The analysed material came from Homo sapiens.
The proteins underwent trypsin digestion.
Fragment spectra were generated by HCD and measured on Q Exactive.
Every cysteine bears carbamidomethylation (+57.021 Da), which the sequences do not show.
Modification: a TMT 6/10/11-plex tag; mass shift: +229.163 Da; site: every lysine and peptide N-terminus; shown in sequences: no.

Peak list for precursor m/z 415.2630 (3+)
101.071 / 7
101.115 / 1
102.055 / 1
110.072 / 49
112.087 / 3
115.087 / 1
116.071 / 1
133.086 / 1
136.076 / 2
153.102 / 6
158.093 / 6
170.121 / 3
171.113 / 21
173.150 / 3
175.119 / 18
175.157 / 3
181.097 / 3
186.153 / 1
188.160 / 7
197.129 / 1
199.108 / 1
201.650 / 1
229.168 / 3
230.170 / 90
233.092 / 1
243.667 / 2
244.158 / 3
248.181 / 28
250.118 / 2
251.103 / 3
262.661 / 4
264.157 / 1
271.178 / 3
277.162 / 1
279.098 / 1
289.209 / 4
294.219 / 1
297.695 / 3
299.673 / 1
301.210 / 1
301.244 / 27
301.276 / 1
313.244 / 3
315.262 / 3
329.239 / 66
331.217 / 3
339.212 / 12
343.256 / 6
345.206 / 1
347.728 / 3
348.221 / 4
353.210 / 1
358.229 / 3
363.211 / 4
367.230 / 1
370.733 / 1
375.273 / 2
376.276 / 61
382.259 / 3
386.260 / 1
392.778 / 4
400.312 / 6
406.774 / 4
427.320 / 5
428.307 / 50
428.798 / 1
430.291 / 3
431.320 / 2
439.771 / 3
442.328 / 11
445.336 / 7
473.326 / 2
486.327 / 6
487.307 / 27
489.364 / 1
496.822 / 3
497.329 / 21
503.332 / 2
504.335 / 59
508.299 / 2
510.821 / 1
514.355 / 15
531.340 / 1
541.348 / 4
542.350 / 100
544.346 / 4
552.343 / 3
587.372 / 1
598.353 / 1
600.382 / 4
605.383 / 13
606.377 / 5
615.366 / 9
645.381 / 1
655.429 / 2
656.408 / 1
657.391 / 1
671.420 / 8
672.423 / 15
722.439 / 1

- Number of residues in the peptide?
  7 residues in total.

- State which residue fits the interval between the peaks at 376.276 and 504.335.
  For a gap of 128.059, the match is glutamine (Q), with residue mass 128.059.

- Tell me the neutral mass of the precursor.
  Mass (neutral) 1242.767 Da, computed as (m/z − 1.00728) × 3.

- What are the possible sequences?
  VVNPTQK (confidence 0.95)

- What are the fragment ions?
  [(101.071, "immonium Q"), (171.113, "PT-CO internal"), (181.097, "PT-H2O internal"), (199.108, "PT internal"), (230.170, "intact tag"), (244.158, "y2-NH3++"), (301.244, "a1"), (329.239, "b1"), (376.276, "y1"), (400.312, "a2"), (428.307, "b2"), (486.327, "y2-H2O"), (487.307, "y2-NH3"), (504.335, "y2"), (514.355, "a3"), (542.350, "b3"), (587.372, "y3-H2O"), (605.383, "y3"), (722.439, "b5-H2O")]

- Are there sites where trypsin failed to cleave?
  None.

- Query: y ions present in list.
  y1, y2 and y3.

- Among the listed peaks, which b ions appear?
  b1, b2 and b3.

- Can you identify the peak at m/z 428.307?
  m/z 428.307 = b2; the first 2 residues (VV), charge 1+.